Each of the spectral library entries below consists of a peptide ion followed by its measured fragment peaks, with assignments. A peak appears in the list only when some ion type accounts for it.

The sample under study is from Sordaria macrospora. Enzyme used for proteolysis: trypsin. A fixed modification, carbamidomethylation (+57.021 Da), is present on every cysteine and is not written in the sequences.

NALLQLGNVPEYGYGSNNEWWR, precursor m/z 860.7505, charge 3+
[186.0843,15] [b2]
[193.0969,4] [internal-YG-CO]
[197.1281,3] [internal-VP]
[199.1071,14] [internal-PE-CO]
[214.1548,2] [internal-LQ-CO]
[221.0916,4] [internal-YG]
[227.1024,34] [internal-PE]
[242.1488,8] [internal-LQ]
[271.1746,5] [a3]
[281.1628,2] [b3-H2O]
[282.1442,3] [b3-NH3]
[285.1546,8] [internal-LGN]
[299.1715,61] [b3]
[344.1690,2] [y2-NH3]
[355.2336,4] [internal-LLQ]
[361.1980,25] [y2]
[390.1654,12] [internal-PEY]
[412.2545,15] [b4]
[447.1896,5] [internal-PEYG]
[523.2843,4] [b5-NH3]
[540.3135,5] [b5]
[547.2775,24] [y3]
[636.3727,2] [b6-NH3]
[653.3959,3] [b6]
[676.3174,16] [y4]
[707.8021,2] [y11-NH3++]
[790.3635,17] [y5]
[807.4397,3] [b8-NH3]
[824.4585,4] [b8]
[904.4124,19] [y6]
[923.5283,51] [b9]
[991.4255,32] [y7]
[1031.4376,14] [y8-NH3]
[1048.4546,100] [y8]
[1211.5171,12] [y9]
[1251.5103,5] [y10-NH3]
[1268.5498,55] [y10]
[1431.5966,16] [y11]
[1640.6663,12] [y13-NH3]
[1657.6752,8] [y13]
Confidence: 99%

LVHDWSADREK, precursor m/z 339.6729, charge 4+
[129.1022,19] [y1-H2O]
[147.1129,16] [y1]
[159.0765,2] [internal-SA]
[159.0912,38] [W immonium]
[185.1650,9] [a2]
[209.1392,22] [internal-VH-CO]
[216.6316,5] [y3++]
[237.1341,52] [internal-VH]
[253.0931,56] [internal-HD]
[258.1477,4] [y2-H2O]
[274.1194,39] [internal-WS]
[302.1129,10] [internal-DW]
[309.6650,3] [y5++]
[343.1718,4] [internal-ADR]
[350.2163,5] [b3]
[352.1620,25] [internal-VHD]
[353.1795,8] [y6++]
[432.2564,21] [y3]
[439.1754,6] [internal-HDW]
[446.2156,5] [y7++]
[465.2469,6] [b4]
[472.2165,3] [internal-ADRE]
[503.7324,13] [y8++]
[526.2048,5] [internal-HDWS]
[529.2737,14] [y4-H2O]
[530.2593,13] [y4-NH3]
[547.2849,56] [y4]
[572.2626,16] [y9++]
[600.3090,5] [y5-H2O]
[601.2893,5] [y5-NH3]
[618.3177,54] [y5]
[687.3407,7] [y6-H2O]
[688.3232,3] [y6-NH3]
[705.3514,100] [y6]
[891.4304,21] [y7]
[1006.4521,21] [y8]
[1143.5153,23] [y9]
Confidence: 99%

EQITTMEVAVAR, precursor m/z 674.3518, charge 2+
[101.0711,1] [Q immonium]
[102.0552,7] [a1]
[171.1136,1] [internal-VA]
[175.1188,6] [y1]
[185.0921,3] [internal-TT-H2O]
[187.1440,22] [internal-IT-CO]
[197.1286,2] [internal-IT-H2O]
[203.1024,1] [internal-TT]
[215.1391,13] [internal-IT]
[233.0945,2] [internal-TM]
[240.0979,37] [b2-H2O]
[241.0820,6] [b2-NH3]
[246.1562,9] [y2]
[258.1087,36] [b2]
[345.2262,6] [y3]
[353.1815,9] [b3-H2O]
[371.1920,2] [b3]
[416.2616,14] [y4]
[429.7247,1] [y8-H2O++]
[454.2293,9] [b4-H2O]
[515.3292,22] [y5]
[600.8263,1] [y11-H2O++]
[626.3671,2] [y6-H2O]
[644.3712,27] [y6]
[775.4127,44] [y7]
[876.4598,56] [y8]
[977.5097,100] [y9]
[1090.5935,47] [y10]
Confidence: 99%